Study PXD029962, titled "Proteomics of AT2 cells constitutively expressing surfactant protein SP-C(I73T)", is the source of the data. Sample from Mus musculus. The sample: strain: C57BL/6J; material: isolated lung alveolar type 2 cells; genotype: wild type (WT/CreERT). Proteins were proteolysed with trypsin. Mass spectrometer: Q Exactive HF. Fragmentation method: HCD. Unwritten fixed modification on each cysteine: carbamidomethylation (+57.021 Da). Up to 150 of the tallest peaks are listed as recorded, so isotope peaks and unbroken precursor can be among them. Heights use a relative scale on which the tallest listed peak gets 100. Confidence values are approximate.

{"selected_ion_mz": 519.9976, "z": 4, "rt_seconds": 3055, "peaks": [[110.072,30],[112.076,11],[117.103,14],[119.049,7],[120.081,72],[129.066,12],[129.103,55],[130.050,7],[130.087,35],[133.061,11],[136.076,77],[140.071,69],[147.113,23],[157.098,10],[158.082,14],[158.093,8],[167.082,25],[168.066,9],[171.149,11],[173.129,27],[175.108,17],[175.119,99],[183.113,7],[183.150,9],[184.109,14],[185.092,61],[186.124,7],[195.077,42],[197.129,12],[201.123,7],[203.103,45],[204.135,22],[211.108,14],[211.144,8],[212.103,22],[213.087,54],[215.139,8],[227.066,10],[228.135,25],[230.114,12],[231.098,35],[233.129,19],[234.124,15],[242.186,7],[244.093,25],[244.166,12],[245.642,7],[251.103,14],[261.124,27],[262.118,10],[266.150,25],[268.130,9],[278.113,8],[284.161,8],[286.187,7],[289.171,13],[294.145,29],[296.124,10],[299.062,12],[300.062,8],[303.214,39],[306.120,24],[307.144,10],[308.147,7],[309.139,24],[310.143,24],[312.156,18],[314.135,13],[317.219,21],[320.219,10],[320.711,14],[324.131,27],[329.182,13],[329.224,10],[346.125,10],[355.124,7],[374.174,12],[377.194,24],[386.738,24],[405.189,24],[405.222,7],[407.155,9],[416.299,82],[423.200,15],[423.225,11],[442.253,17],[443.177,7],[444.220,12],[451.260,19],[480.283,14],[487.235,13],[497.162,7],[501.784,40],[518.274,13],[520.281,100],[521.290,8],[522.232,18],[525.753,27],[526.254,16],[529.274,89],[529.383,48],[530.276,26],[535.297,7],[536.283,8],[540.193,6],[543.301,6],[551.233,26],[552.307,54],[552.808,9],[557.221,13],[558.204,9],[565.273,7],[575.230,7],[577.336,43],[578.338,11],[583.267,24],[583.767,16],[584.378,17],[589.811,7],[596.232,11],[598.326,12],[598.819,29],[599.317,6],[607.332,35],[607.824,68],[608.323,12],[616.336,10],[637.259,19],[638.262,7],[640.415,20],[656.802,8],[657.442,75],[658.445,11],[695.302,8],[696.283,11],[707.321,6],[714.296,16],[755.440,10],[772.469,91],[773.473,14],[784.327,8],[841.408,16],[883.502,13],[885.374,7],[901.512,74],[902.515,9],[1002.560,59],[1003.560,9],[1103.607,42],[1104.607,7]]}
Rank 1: EGHVLQTFDYSRDPQER (confidence 90%)
Mods: none
Formula: C89H133N27O31
Matched intensity: 20%
Bonds covered: 10 of 16
From protein: Intraflagellar transport protein 172 homolog (Ift172, Q6VH22)
Protein positions: 225-241
Taxon: Mus musculus
Measured neutral mass: 2075.961 Da
Stretches of unproven order: E1-H3, S11-D13, P14-E16
Fragment annotation: 110.07: immonium H, 120.08: immonium F, 136.08: immonium Y, 158.09: y1-NH3, 175.12: y1, 212.10: b4^2, 306.12: b3-H2O, 324.13: b3, 405.19: b4-H2O, 423.20: b4, 444.22: y7^2, 518.27: b5-H2O, 522.23: internal-DYSR, 525.75: y8^2, 526.25: y8^2 13C, 529.27: y4, 530.28: y4 13C, 536.28: b5, 583.27: y9^2, 583.77: y9^2 13C, 656.80: y10^2, 707.32: y11^2
Probably co-isolated: ETVQTTEDQILKR, charge 3, m/z 520.95; its peaks: 231.10: b2, 303.21: y2, 416.30: y3, 529.38: y4, 657.44: y5, 772.47: y6, 901.51: y7, 1002.56: y8, 1103.61: y9